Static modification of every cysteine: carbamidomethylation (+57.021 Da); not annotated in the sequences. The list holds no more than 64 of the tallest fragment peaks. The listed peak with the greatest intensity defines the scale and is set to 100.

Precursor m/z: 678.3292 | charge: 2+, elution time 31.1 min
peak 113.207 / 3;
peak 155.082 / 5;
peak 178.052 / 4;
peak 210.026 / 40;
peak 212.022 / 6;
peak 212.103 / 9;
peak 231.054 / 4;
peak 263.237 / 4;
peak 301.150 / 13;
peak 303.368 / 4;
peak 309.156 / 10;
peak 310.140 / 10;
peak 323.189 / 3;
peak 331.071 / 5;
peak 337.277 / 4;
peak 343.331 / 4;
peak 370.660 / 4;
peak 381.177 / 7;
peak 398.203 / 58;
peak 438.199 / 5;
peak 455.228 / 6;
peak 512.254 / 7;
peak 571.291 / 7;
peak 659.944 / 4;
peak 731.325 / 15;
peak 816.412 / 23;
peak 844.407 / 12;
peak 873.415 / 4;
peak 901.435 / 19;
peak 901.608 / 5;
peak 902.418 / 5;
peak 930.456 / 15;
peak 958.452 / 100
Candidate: RQQSACIGGPPNA
Assignment confidence: 0.99
Formula: C54H90N20O19S
Error: +2.0 ppm
Matched intensity: 73%
Termini: one end was not made by the enzyme
Stretches of unproven order: R1-A5, P11-A13
Fragment annotation:
155.082  internal GP
212.103  internal PN
301.150  y3
309.156  internal PPN
381.177  y4-NH3
398.203  y4
438.199  y5-NH3
455.228  y5
512.254  y6
571.291  b5
731.325  b6
816.412  a7
844.407  b7
901.435  b8
930.456  a9
958.452  b9

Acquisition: Proteins were proteolysed with trypsin. Recorded with HCD fragmentation (instrument: Q Exactive).